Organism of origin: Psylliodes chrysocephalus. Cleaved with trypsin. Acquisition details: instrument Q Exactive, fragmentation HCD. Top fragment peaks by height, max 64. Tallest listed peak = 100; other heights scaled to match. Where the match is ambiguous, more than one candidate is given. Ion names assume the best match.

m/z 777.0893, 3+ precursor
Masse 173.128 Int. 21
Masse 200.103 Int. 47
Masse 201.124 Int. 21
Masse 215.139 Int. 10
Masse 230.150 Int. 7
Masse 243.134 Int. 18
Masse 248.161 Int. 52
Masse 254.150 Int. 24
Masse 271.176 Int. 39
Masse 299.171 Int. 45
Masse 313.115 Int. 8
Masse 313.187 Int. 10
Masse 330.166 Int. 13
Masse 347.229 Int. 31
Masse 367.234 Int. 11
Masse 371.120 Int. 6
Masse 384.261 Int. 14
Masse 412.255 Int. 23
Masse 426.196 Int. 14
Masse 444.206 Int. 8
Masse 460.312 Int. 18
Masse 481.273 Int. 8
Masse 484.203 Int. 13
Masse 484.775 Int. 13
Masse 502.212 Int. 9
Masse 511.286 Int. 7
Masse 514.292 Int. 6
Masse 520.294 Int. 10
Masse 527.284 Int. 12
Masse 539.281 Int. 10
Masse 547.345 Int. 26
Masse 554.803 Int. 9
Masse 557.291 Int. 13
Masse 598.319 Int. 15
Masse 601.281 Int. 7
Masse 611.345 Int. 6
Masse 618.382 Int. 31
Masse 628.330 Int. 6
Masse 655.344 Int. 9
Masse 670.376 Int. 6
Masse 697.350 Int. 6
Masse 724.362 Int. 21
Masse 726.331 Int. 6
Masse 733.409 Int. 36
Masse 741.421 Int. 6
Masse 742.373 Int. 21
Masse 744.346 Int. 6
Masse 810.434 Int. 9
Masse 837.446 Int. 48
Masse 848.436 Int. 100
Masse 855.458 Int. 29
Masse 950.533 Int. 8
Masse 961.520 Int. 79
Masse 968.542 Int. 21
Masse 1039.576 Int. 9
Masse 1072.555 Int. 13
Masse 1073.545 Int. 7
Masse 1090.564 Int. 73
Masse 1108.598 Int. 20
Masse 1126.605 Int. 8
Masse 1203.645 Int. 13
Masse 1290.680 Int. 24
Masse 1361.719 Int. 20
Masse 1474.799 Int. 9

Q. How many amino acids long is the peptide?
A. Residue count: 24.

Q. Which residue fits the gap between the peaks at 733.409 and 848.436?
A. A gap of 115.027 fits aspartate (D), residue mass 115.027.

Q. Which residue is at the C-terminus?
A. It is lysine (K).

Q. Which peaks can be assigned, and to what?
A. y2 248.161, y3 347.229, y4 460.312, y5 547.345, y6 618.382, y7 733.409, y8 848.436, y9 961.520, y10 1090.564, y11 1203.645, y12 1290.680, y13 1361.719, y14 1474.799, b3 200.103, b4 299.171, b5 412.255, b6 527.284, b7 598.319, b8 655.344, b9 742.373, b10 855.458, b11 968.542, b12 1039.576, b13 1126.605, y2-H2O 230.150, y10-H2O 1072.555, y10-NH3 1073.545, b9-H2O 724.362, b10-H2O 837.446, b11-H2O 950.533, b13-H2O 1108.598, a4 271.176, a5 384.261, internal SI-CO 173.128, internal SI 201.124, internal LE-CO 215.139, internal LE 243.134, internal SLE 330.166

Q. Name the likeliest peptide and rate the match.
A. AGAVLDAGSIIASLELDDASLVTK
Match confidence: 0.99